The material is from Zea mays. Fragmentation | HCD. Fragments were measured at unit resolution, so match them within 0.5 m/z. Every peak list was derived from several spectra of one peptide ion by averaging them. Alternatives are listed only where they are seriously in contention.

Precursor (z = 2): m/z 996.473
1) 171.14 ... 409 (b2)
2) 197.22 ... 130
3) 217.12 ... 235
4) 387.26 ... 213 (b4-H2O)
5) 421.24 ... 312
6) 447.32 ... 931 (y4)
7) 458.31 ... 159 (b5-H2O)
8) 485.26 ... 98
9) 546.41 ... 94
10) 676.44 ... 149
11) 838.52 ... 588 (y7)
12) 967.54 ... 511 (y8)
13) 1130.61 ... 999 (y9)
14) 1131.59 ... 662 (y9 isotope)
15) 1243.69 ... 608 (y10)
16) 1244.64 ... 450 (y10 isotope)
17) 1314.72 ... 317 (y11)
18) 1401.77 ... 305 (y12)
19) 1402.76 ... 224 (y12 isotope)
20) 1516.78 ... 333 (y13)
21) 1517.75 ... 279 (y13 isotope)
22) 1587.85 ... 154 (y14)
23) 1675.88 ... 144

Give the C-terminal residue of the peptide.
K (lysine).

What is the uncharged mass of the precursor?
Using (m/z − 1.00728) × 2, the mass is 1990.931 Da.

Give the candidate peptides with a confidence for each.
AVFSADSALYEYLDGGWK
ID confidence: 0.99

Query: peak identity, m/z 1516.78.
Identity of m/z 1516.78: y13 - the last 13 residues (DSALYEYLDGGWK), charge 1+.

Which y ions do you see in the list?
y4, y7, y8, y9, y10, y11, y12, y13 and y14.

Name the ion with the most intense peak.
m/z 1130.61 is identified as y9, representing the last 9 residues (YEYLDGGWK), charge 1+.